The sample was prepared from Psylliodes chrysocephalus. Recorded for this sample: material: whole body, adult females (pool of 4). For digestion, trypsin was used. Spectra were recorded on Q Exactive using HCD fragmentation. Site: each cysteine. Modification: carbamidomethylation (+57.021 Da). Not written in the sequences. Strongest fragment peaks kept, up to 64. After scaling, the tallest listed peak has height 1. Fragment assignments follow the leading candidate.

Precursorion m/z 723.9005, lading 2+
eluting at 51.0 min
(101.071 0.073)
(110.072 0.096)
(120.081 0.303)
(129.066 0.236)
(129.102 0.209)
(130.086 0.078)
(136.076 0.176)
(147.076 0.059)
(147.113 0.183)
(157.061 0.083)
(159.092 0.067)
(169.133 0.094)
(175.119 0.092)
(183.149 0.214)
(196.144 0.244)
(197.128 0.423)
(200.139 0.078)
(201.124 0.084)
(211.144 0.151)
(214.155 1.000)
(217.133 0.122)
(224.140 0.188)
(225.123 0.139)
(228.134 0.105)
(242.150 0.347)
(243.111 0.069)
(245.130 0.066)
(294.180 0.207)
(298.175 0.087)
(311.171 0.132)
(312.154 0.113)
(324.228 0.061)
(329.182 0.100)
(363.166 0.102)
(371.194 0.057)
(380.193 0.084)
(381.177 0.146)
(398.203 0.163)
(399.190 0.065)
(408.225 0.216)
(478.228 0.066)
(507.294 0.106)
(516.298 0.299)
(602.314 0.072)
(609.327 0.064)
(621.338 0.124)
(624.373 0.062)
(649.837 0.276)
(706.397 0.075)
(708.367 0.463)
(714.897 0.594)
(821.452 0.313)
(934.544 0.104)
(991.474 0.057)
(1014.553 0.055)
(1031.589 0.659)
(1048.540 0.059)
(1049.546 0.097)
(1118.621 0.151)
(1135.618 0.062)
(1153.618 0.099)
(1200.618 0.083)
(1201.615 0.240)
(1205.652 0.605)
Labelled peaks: 147.11: y1 +K; 294.18: y2 +F; 408.23: y3 +N; 507.29: y4 +V; 621.34: y5 +N; 708.37: y6 +S; 821.45: y7 +L; 934.54: y8 +L; 1031.59: y9 +P; 516.30: y9²⁺; 1118.62: y10 +S; 1205.65: y11 +S; 242.15: b2 +QI; 329.18: b3 +S; 1153.62: b11; 129.10: y1-H2O; 130.09: y1-NH3; 1014.55: y9-NH3; 224.14: b2-H2O; 225.12: b2-NH3; 311.17: b3-H2O; 312.15: b3-NH3; 398.20: b4-H2O; 399.19: b4-NH3; 609.33: b6-NH3; 1135.62: b11-H2O; 101.07: a1; 214.16: a2; 714.90: prec-H2O²⁺; 183.15: int PL-CO; 201.12: int IS; 211.14: int PL; 298.18: int SPL; 324.23: int PLL; 624.37: int PLLSNV; 120.08: imm. F
Likeliest peptide: QISSPLLSNVNFK
Estimated probability: 99%
Next best: -
Molecular formula: C65H107N17O20 | Theoretical neutral mass: 1445.7878 Da | Mass error: -1.0 ppm | Order not fixed by the main ion series: Q1-I2